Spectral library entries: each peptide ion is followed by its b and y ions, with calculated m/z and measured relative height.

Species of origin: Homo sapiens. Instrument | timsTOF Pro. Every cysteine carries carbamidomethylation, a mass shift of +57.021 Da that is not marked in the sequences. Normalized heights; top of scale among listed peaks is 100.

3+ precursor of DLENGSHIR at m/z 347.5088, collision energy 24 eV
213.135 80 y3++
256.651 73 y4++
288.203 42 y2
342.183 63 y6++
425.262 88 y3
463.246 11 y8++
512.294 100 y4
569.315 63 y5
683.358 46 y6

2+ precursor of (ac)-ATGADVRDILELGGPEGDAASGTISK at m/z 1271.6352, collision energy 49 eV
448.277 39 y4
592.330 100 y6
663.367 50 y7
734.404 44 y8
906.453 52 y10
1054.553 36 b10
1183.595 23 b11
1246.591 32 y14

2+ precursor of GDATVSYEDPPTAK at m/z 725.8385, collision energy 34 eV
345.140 84 b4
416.250 67 y4
444.209 46 b5
513.303 100 y5
628.330 79 y6
757.373 52 y7
920.436 61 y8
938.374 31 b9
1007.468 24 y9
1035.427 22 b10
1106.536 34 y10

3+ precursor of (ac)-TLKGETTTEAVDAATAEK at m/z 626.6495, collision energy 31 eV
286.158 23 b5++
347.193 51 y3
385.245 34 b3
402.709 6 y8++
438.227 15 y9++
442.266 26 b4
448.240 21 y4
502.251 15 b9++
502.748 43 y10++
519.277 48 y5
537.769 21 b10++
553.272 14 y11++
571.309 23 b5
590.314 56 y6
672.356 20 b6
680.336 27 b13++
705.341 100 y7
773.404 17 b7
804.410 52 y8
874.452 12 b8
875.447 91 y9
1003.494 11 b9
1004.490 25 y10
1074.531 20 b10
1105.537 13 y11

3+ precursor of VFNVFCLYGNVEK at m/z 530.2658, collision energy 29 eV
247.144 52 b2
276.155 100 y2
361.187 43 b3
375.224 18 y3
411.721 22 y7++
460.255 62 b4
489.267 46 y4
546.288 41 y5
709.352 17 y6
745.361 65 y12++
767.354 37 b6
822.436 35 y7

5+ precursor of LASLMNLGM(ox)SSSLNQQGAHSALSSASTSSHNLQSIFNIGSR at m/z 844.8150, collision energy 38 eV
272.160 42 b3
319.172 32 y3
347.188 39 y6++
432.257 25 y4
511.275 65 y9++
516.285 21 b5
546.299 86 y5
630.328 78 b6
693.368 99 y6
743.412 13 b7
780.400 53 y14++
800.433 30 b8
806.452 24 y7
874.440 33 y16++
893.484 62 y8
953.474 38 y18++
996.990 100 y19++
1021.543 5 y9
1134.627 23 y10
1201.576 39 b24++
1236.615 41 y24++